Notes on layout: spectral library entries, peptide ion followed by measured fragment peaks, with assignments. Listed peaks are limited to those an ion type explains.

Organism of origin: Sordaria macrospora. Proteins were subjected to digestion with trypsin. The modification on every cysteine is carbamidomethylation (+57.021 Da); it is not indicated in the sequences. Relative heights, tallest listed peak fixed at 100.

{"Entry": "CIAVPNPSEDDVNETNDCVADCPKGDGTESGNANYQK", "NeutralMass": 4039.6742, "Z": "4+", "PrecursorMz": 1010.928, "ions": [
  {"mz": 3580.427, "rel": 32, "ion": "y33-NH3"},
  {"mz": 3386.344, "rel": 36, "ion": "y31"},
  {"mz": 3369.326, "rel": 32, "ion": "y31-NH3"},
  {"mz": 3073.207, "rel": 12, "ion": "y28"},
  {"mz": 3056.182, "rel": 6, "ion": "y28-NH3"},
  {"mz": 2941.155, "rel": 4, "ion": "y27-NH3"},
  {"mz": 2843.156, "rel": 11, "ion": "y26"},
  {"mz": 2744.092, "rel": 81, "ion": "y25"},
  {"mz": 2727.078, "rel": 34, "ion": "y25-NH3"},
  {"mz": 2630.073, "rel": 28, "ion": "y24"},
  {"mz": 2612.054, "rel": 14, "ion": "y24-H2O"},
  {"mz": 2501.015, "rel": 81, "ion": "y23"},
  {"mz": 2484.016, "rel": 11, "ion": "y23-NH3"},
  {"mz": 2285.941, "rel": 32, "ion": "y21"},
  {"mz": 2170.905, "rel": 53, "ion": "y20"},
  {"mz": 2153.876, "rel": 5, "ion": "y20-NH3"},
  {"mz": 2010.878, "rel": 33, "ion": "y19"},
  {"mz": 1911.798, "rel": 71, "ion": "y18"},
  {"mz": 1893.797, "rel": 6, "ion": "y18-H2O"},
  {"mz": 1840.757, "rel": 25, "ion": "y17"},
  {"mz": 1823.748, "rel": 4, "ion": "y17-NH3"},
  {"mz": 1725.751, "rel": 48, "ion": "y16"},
  {"mz": 1565.714, "rel": 37, "ion": "y15"},
  {"mz": 1340.571, "rel": 25, "ion": "y13"},
  {"mz": 1297.572, "rel": 6, "ion": "b12"},
  {"mz": 1283.549, "rel": 4, "ion": "y12"},
  {"mz": 1200.486, "rel": 37, "ion": "y22++"},
  {"mz": 1198.498, "rel": 26, "ion": "b11"},
  {"mz": 1168.517, "rel": 28, "ion": "y11"},
  {"mz": 1143.488, "rel": 8, "ion": "y21++"},
  {"mz": 881.411, "rel": 17, "ion": "y8"},
  {"mz": 821.399, "rel": 6, "ion": "b8-H2O"},
  {"mz": 794.380, "rel": 9, "ion": "y7"},
  {"mz": 655.323, "rel": 23, "ion": "b6"},
  {"mz": 643.255, "rel": 6, "ion": "PSEDDV internal"},
  {"mz": 640.257, "rel": 9, "ion": "PNPSED internal"},
  {"mz": 623.319, "rel": 4, "ion": "y5"},
  {"mz": 552.277, "rel": 8, "ion": "y4"},
  {"mz": 544.189, "rel": 22, "ion": "PSEDD internal"},
  {"mz": 444.227, "rel": 56, "ion": "b4"},
  {"mz": 438.235, "rel": 7, "ion": "y3"},
  {"mz": 429.162, "rel": 8, "ion": "PSED internal"},
  {"mz": 416.232, "rel": 18, "ion": "a4"},
  {"mz": 345.159, "rel": 100, "ion": "b3"}
]}
Confidence: very strong